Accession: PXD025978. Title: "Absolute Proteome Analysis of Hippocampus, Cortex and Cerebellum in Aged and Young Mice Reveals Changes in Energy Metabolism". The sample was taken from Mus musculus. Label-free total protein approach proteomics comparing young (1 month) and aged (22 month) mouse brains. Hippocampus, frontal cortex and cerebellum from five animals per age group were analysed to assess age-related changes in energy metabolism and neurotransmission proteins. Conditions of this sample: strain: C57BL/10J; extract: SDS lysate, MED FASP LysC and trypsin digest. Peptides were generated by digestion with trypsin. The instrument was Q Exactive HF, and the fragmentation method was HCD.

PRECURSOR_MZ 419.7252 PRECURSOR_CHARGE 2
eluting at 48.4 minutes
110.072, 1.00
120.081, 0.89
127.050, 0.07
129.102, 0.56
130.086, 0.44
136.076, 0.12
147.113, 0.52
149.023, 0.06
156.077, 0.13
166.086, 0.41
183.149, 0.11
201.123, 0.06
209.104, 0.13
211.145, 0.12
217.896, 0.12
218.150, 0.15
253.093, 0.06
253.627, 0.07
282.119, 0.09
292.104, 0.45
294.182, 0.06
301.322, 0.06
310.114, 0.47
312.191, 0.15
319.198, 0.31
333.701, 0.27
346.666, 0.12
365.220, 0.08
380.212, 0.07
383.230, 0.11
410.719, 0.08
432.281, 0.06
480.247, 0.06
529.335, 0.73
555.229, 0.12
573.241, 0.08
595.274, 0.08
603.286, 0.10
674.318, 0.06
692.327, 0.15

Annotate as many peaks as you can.
y1+ +K = 147.113; y2+ +A = 218.150; y3+ +T = 319.198; y4+ +I = 432.281; y5+ +P = 529.335; y6++ +H = 333.701; b3+ +GDH = 310.114; y1-H2O+ = 129.102; y1-NH3+ = 130.086; y2-NH3+ = 201.123; b3-H2O+ = 292.104; b6-H2O+ = 603.286; a3+ = 282.119; precursor-H2O++ = 410.719; int(PI-CO) = 183.149; int(PI) = 211.145; int(DH) = 253.093; int(PIT-H2O) = 294.182; int(PIT) = 312.191; int(PITA) = 383.230; immonium H = 110.072

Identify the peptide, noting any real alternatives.
GDHPITAK (prob. 99%)

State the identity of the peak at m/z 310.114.
Ion: b3+. m/z: 310.114. Corresponds to the first 3 residues (GDH), charge 1+.

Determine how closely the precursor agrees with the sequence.
The m/z should be 419.7245 in theory, so the error is +1.6 ppm.